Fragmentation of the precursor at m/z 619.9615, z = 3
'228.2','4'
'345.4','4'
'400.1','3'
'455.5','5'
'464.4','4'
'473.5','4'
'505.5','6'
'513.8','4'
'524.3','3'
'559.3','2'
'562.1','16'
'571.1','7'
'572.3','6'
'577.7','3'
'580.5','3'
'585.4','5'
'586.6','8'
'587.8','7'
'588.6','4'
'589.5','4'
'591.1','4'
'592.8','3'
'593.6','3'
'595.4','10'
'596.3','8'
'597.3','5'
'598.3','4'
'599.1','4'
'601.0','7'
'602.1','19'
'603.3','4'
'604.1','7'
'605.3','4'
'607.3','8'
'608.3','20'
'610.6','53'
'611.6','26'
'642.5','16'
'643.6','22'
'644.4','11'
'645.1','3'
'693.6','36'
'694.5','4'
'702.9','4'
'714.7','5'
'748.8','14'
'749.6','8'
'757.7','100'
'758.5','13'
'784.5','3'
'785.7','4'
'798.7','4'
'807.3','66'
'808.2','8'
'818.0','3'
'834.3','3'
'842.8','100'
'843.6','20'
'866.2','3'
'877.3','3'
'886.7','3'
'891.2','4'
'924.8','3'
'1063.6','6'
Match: SSAVQVDEDEPEEKPAK
How sure: confident, 99%
Mods: none
Elemental formula: C77H124N20O33
Calculated mass: 1856.8640 Da
Precursor mass error: -0.7 ppm
Share of listed intensity explained: 47%
From protein: Mitochondrial proton/calcium exchanger protein (SELMODRAFT_451568, D8RVZ0)
Residues: 97-113
Taxon: Selaginella moellendorffii
Neutral mass: 1856.863 Da
Annotated peaks:
'228.2','4' = ?
'345.4','4' = ?
'400.1','3' = ?
'455.5','5' = ?
'464.4','4' = y8^2
'473.5','4' = ?
'505.5','6' = ?
'513.8','4' = ?
'524.3','3' = ?
'559.3','2' = ?
'562.1','16' = y15^3
'571.1','7' = ?
'572.3','6' = ?
'577.7','3' = ?
'580.5','3' = ?
'585.4','5' = ?
'586.6','8' = ?
'587.8','7' = ?
'588.6','4' = ?
'589.5','4' = ?
'591.1','4' = ?
'592.8','3' = ?
'593.6','3' = ?
'595.4','10' = ?
'596.3','8' = ?
'597.3','5' = ?
'598.3','4' = ?
'599.1','4' = ?
'601.0','7' = ?
'602.1','19' = ?
'603.3','4' = ?
'604.1','7' = ?
'605.3','4' = ?
'607.3','8' = ?
'608.3','20' = ?
'610.6','53' = ?
'611.6','26' = ?
'642.5','16' = ?
'643.6','22' = y11^2 or b12^2
'644.4','11' = ?
'645.1','3' = ?
'693.6','36' = y12^2
'694.5','4' = ?
'702.9','4' = ?
'714.7','5' = ?
'748.8','14' = y13-NH3^2 or y13-H2O^2
'749.6','8' = ?
'757.7','100' = y13^2
'758.5','13' = ?
'784.5','3' = ?
'785.7','4' = ?
'798.7','4' = ?
'807.3','66' = y14^2
'808.2','8' = ?
'818.0','3' = ?
'834.3','3' = ?
'842.8','100' = y15^2
'843.6','20' = ?
'866.2','3' = ?
'877.3','3' = ?
'886.7','3' = ?
'891.2','4' = ?
'924.8','3' = ?
'1063.6','6' = ?

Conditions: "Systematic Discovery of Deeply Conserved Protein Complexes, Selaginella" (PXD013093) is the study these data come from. Taxonomy: Selaginella moellendorffii. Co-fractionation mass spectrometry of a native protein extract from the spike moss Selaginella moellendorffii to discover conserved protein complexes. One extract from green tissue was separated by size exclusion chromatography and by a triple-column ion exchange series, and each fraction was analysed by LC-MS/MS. Conditions of this sample: run type: fraction series; material: green tissue; extract: native protein extract, size exclusion chromatography; fraction: SEC fraction 05. Proteolysis: trypsin. The peptides were measured on Orbitrap Fusion Lumos. Fragment masses are of low resolution, good to about 0.5 m/z.